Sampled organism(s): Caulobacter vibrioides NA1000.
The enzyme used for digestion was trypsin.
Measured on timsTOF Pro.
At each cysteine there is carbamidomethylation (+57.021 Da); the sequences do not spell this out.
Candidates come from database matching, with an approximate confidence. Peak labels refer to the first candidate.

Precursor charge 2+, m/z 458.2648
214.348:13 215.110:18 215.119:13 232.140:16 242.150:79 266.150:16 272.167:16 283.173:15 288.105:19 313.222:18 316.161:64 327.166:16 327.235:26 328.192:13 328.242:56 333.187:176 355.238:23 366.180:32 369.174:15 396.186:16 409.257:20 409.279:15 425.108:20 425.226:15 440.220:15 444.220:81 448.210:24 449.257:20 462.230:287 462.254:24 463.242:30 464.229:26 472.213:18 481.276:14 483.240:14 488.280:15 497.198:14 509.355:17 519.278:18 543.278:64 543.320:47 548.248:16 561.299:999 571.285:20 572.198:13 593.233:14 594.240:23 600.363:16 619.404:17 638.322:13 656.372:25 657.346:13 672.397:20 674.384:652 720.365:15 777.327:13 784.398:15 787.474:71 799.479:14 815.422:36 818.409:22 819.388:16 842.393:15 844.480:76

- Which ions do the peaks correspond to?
  232.140 y2, 333.187 y3, 462.230 y4, 561.299 y5, 674.384 y6, 787.474 y7, 844.480 y8, 242.150 b3, 316.161 y3-NH3, 444.220 y4-H2O, 656.372 y6-H2O, 449.257 parent-H2O^2+

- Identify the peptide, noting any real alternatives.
  AGLIVETGR
Conf.: high

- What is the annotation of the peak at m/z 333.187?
  The m/z 333.187 peak is y3, meaning the last 3 residues (TGR), charge 1+.

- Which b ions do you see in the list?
  b3.

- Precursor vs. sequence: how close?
  The mass error is -3.8 ppm, as the calculated m/z is 458.2665.

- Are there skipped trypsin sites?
  No.